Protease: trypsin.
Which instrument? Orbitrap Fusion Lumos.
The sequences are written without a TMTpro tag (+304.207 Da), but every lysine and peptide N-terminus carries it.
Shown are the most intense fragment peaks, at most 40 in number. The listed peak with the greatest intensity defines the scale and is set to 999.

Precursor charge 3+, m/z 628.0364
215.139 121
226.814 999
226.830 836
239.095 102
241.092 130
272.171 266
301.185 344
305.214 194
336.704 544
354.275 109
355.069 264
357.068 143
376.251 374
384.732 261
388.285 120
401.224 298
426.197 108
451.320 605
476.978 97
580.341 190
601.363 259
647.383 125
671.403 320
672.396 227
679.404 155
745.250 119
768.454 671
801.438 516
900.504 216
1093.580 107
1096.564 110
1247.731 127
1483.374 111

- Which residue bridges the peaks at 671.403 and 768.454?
  Observed difference: 97.051. Matching residue: proline (P). Residue mass: 97.053.

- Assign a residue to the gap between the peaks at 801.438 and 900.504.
  With a residue mass of 99.068, valine (V) matches the gap of 99.066.

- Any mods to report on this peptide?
  Modifications to report: none.

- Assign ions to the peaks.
  * 305.214 = intact tag
* 376.251 = b1+
* 384.732 = y4++
* 426.197 = int PQAE
* 451.320 = y1+
* 601.363 = b3+
* 671.403 = y3+
* 672.396 = b4+
* 768.454 = y4+
* 801.438 = b5+
* 900.504 = b6+

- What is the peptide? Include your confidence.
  {"APQAEVLTPGYK": "99%"}

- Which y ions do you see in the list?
  y1, y3 and y4.